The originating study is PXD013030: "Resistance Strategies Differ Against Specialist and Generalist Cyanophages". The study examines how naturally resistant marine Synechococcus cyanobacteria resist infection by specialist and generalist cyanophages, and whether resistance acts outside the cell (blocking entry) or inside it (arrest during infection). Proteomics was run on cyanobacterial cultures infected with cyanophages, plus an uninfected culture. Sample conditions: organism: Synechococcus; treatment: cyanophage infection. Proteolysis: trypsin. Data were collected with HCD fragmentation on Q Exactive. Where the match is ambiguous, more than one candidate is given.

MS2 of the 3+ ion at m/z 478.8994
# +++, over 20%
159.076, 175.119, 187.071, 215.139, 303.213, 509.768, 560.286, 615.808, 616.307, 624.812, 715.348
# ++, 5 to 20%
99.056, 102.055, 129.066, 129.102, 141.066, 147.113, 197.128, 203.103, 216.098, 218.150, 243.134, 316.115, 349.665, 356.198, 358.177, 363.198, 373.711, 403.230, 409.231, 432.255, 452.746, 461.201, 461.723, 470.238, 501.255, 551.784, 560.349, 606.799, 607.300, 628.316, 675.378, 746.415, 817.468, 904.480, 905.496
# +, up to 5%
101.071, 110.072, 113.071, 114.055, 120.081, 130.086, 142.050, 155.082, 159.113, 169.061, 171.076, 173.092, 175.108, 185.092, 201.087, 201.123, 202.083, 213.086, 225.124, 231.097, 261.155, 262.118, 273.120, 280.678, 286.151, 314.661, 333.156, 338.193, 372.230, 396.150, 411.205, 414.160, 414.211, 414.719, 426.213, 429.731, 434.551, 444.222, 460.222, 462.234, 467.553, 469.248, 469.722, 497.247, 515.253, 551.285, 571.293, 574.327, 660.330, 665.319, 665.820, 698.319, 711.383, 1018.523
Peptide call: DAETNASADKEKR
How sure: 98%
Modified residues: none
Precursor mass error: +1.2 ppm
Backbone bonds with an ion: 11 of 12
Stretches of unproven order: A6-S7
Peak identities:
102.06 → imm. E
159.08 → a2
169.06 → b2-H2O
173.09 → int. AE-CO
175.12 → y1
187.07 → b2
201.09 → int. AE
203.10 → int. ET-CO
213.09 → int. ET-H2O
216.10 → int. TN
231.10 → int. ET
273.12 → int. NAS
280.68 → y4²⁺
303.21 → y2
316.12 → b3
338.19 → y5²⁺
373.71 → y6²⁺
432.26 → y3
452.75 → y8²⁺
501.26 → y9-NH3²⁺
509.77 → y9²⁺
551.29 → y10-H2O²⁺
560.29 → y10²⁺
560.35 → y4
615.81 → y11-H2O²⁺
616.31 → y11-H2O²⁺+i
624.81 → y11²⁺
660.33 → y12²⁺
675.38 → y5
746.42 → y6
904.48 → y8
1018.52 → y9